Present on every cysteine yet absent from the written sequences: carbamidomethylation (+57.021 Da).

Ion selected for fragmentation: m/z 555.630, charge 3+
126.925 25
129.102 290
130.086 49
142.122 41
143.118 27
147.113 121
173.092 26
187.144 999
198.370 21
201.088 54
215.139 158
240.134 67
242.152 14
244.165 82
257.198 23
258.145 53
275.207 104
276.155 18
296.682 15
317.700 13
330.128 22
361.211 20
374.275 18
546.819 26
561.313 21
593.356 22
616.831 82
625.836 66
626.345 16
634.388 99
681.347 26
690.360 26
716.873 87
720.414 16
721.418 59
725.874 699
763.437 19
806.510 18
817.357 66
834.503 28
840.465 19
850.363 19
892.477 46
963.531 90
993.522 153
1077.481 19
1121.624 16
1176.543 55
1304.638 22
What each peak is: y1 (147.113), y2 (275.207), y3 (374.275), y5 (634.388), y5^2+ (317.700), y6 (763.437), y7 (892.477), y8 (993.522), y9 (1121.624), y9^2+ (561.313), y10^2+ (625.836), y11^2+ (690.360), y12^2+ (725.874), b2 (215.139), y1-H2O (129.102), y1-NH3 (130.086), y2-H2O (257.198), y10-H2O^2+ (616.831), y11-H2O^2+ (681.347), y12-H2O^2+ (716.873), a2 (187.144), internal AE-CO (173.092), internal AE (201.088), internal EK-H2O (240.134), internal EK (258.145), internal AEE (330.128)
Assignment: TIAEEKTEEPYVKK
How sure: 99%
Elemental formula: C74H121N17O26
Calculated monoisotopic mass: 1663.8669 Da
Organism: Stylophora pistillata
Residues whose order the peaks leave open: T1-I2, P10-Y11

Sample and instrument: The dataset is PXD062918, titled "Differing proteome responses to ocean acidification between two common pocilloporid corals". This one is from Stylophora pistillata. The sample: material: whole body tissue; treatment: seawater pCO2 ~940 ppm; time: 62 days; medium: seawater at 28 C; method: Q Exactive HF, label-free. Digested with trypsin. Which fragmentation method? HCD.